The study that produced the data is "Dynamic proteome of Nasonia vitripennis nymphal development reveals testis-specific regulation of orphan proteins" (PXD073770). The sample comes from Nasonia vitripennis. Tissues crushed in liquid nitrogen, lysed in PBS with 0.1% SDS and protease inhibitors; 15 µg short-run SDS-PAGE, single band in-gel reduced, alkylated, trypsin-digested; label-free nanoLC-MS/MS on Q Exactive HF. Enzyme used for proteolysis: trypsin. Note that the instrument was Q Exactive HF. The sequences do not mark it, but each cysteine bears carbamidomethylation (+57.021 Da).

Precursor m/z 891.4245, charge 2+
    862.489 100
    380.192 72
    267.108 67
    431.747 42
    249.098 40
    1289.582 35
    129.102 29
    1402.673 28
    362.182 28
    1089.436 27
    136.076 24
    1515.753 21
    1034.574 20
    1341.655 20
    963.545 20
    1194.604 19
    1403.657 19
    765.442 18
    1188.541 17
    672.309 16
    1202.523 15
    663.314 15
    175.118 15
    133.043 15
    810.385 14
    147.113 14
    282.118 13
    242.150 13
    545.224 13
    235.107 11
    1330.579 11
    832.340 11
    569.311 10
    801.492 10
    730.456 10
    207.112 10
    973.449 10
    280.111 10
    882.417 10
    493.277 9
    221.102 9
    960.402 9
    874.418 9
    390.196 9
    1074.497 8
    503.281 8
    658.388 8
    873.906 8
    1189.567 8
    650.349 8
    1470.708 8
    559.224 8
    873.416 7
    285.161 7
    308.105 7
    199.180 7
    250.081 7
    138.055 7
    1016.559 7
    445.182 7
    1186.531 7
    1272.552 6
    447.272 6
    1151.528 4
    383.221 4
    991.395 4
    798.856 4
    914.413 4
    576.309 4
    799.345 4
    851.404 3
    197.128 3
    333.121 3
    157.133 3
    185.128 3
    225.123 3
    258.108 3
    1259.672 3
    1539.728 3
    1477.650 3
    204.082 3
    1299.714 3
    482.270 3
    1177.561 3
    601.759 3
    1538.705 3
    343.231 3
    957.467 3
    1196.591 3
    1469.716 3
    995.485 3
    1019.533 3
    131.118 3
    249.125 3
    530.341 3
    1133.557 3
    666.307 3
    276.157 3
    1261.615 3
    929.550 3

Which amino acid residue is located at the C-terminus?
K (lysine).

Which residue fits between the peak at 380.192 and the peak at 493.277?
Spacing 113.085 -> leucine or isoleucine (L/I), residue mass 113.084.

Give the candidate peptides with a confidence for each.
EHLITNTYFCLNEK
Reliability: 90%
Next best: none

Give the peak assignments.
[(147.11, "y1 +K"), (276.16, "y2 +E"), (390.20, "y3 +N"), (503.28, "y4 +L"), (663.31, "y5 +C"), (810.39, "y6 +F"), (973.45, "y7 +Y"), (1074.50, "y8 +T"), (1188.54, "y9 +N"), (1289.58, "y10 +T"), (1402.67, "y11 +I"), (1515.75, "y12 +L"), (267.11, "b2 +EH"), (380.19, "b3 +L"), (493.28, "b4 +I"), (129.10, "y1-H2O"), (1272.55, "y10-NH3"), (249.10, "b2-H2O"), (362.18, "b3-H2O"), (576.31, "b5-H2O"), (882.42, "parent-H2O²⁺"), (133.04, "C(cam) immonium"), (136.08, "Y immonium")]

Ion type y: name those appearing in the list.
y1, y2, y3, y4, y5, y6, y7, y8, y9, y10, y11 and y12.

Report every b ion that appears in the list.
b2, b3 and b4.